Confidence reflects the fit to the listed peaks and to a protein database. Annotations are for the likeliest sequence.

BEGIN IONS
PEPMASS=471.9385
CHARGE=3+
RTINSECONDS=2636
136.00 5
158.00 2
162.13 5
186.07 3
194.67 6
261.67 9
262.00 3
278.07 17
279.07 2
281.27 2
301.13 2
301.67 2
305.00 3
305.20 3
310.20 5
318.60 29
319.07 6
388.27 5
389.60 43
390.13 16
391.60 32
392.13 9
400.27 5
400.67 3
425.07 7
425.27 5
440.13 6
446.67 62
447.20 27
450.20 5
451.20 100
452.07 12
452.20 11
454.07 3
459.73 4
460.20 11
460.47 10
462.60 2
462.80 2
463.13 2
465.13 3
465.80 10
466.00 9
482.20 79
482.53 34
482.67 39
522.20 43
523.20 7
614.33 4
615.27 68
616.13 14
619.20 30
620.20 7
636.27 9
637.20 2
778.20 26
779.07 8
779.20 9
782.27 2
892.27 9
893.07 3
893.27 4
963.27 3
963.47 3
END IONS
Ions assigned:
y1+ +K(+304.21) 451.20
y2+ +A 522.20
y2++ 261.67
y5++ +SPA 389.60
b4++ 319.07
b7+ +SPA 892.27
b7++ 447.20
b8+ +A 963.47
b8++ 482.67
b4-H2O+ 619.20
b4-H2O++ 310.20
prec-H2O+++ 465.80
b4-H2O+ isotope 620.20
Best candidate: (+304.21)-M(+15.99)AGGSPAAK(+304.21)
Probability correct: 95%
Chemical formula: C48[13C]14H106N12[15N]4O18S; Calculated monoisotopic mass: 1412.7943 Da; Precursor mass error: -0.4 ppm; Matched intensity: 36%; Cleavages seen: 3 of 8; Protein match: Doublecortin domain-containing protein 2B (DCDC2B, A2VCK2); Protein positions: 1-9; Taxon: Homo sapiens; Precursor neutral mass: 1412.794 Da

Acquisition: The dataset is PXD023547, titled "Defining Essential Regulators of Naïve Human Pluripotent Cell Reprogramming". Derived from Homo sapiens. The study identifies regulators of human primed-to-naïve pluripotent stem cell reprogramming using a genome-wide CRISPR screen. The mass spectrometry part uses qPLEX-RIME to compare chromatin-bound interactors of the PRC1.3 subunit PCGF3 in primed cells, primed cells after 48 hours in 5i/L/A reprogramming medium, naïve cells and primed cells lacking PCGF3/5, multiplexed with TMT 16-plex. Experimental condition: material: pluripotent stem cell chromatin; extract: anti-PCGF3+5 chromatin immunoprecipitation (RIME). The digest was prepared with trypsin. The instrument in this experiment was Orbitrap Fusion Lumos; ions were fragmented by CID. Low-resolution MS/MS; allow 0.5 m/z on fragment masses.